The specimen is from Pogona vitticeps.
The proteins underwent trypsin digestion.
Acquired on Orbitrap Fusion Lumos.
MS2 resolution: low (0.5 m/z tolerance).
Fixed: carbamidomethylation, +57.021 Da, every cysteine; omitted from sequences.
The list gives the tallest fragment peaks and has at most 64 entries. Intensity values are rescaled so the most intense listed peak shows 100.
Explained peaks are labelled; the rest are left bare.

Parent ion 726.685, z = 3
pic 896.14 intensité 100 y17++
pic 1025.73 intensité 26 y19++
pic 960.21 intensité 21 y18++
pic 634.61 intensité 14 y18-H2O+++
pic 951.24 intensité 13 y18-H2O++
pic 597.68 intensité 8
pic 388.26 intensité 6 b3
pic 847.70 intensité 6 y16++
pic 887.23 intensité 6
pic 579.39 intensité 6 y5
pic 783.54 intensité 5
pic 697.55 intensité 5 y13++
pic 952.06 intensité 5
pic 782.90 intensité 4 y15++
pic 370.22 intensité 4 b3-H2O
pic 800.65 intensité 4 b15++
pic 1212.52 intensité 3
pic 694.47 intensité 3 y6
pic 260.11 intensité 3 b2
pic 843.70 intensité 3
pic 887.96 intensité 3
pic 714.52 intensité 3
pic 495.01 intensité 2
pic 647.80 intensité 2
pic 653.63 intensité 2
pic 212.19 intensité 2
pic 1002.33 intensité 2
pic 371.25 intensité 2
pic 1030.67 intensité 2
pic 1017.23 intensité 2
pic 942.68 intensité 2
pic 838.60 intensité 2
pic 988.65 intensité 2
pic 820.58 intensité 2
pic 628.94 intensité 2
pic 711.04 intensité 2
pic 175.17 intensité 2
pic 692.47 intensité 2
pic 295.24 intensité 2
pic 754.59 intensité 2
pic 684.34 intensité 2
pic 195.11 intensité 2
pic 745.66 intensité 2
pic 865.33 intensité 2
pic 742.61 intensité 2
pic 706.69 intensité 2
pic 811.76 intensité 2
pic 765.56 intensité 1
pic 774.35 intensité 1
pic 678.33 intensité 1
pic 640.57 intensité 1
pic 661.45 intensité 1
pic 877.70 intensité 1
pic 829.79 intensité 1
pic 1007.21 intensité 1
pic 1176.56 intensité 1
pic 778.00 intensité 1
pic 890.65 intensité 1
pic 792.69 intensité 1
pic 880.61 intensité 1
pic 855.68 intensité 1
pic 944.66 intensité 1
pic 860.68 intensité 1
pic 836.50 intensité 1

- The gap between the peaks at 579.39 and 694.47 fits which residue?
  Between the peaks lies a gap of 115.08, matching aspartate (D), for which the residue mass is 115.03.

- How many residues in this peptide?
  The peptide has 20 residues.

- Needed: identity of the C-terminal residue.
  Arginine, R.

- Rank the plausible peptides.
  KMQPEGNSLGSQRADSMSVR
Chance of being right: 0.99

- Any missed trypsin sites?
  2 skipped, after K1 and R13.

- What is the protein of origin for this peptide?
  Liprin-alpha-3 isoform X1 (PPFIA3, A0A6J0TQA8), residues 1183 to 1202.

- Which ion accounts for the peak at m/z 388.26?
  It is b3 at m/z 388.26: the first 3 residues (KMQ), charge 1+.